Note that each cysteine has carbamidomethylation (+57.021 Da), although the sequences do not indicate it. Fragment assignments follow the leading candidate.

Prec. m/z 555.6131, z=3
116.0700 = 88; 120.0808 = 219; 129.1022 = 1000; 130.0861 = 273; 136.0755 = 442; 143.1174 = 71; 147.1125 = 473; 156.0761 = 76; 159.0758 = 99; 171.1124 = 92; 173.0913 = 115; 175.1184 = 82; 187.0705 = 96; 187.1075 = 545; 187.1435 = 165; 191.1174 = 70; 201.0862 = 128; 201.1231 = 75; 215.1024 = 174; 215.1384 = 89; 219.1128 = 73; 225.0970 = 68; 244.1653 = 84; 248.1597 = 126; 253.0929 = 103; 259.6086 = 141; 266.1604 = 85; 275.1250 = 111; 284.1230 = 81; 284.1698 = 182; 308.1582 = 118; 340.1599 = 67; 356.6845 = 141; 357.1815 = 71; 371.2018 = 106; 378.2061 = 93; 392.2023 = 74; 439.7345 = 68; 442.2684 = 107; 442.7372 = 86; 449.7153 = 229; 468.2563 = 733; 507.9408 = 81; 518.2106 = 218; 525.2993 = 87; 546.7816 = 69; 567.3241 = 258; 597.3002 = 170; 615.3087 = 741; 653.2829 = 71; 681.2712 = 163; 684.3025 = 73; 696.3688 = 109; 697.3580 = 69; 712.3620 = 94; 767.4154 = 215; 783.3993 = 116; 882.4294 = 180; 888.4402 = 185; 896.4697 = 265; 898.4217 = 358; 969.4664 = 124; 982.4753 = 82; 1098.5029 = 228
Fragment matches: 147.1125 [y1], 284.1698 [y2], 371.2018 [y3], 468.2563 [y4], 567.3241 [y5], 696.3688 [y6], 882.4294 [y8], 215.1384 [b2], 615.3087 [b5], 308.1582 [b5^2+], 712.3620 [b6], 356.6845 [b6^2+], 783.3993 [b7], 392.2023 [b7^2+], 898.4217 [b8], 449.7153 [b8^2+], 969.4664 [b9], 1098.5029 [b10], 129.1022 [y1-18], 130.0861 [y1-17], 266.1604 [y2-18], 597.3002 [b5-18], 187.1435 [a2], 159.0758 [AD-28 internal], 173.0913 [AE-28 internal], 187.0705 [AD internal], 201.0862 [AE internal], 225.0970 [SH internal], 284.1230 [DPA internal]
Leading candidate: TLREDPADAEVPSHK (99%)
PTMs: none | Calculated mass: 1663.8166 Da | Mass error: +0.5 ppm | Matched intensity: 59% | Bond coverage: 11 of 14 | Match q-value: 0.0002 | Order not fixed by the main ion series: T1-L2, R3-D5

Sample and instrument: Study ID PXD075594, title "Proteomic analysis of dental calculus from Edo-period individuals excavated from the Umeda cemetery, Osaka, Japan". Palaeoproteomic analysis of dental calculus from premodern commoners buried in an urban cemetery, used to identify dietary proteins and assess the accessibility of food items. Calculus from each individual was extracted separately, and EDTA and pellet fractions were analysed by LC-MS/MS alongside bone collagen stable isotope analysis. Sample details: organism: Homo sapiens; material: dental calculus (archaeological). Protease: trypsin. Spectra were acquired by HCD fragmentation; the instrument was Q Exactive Plus.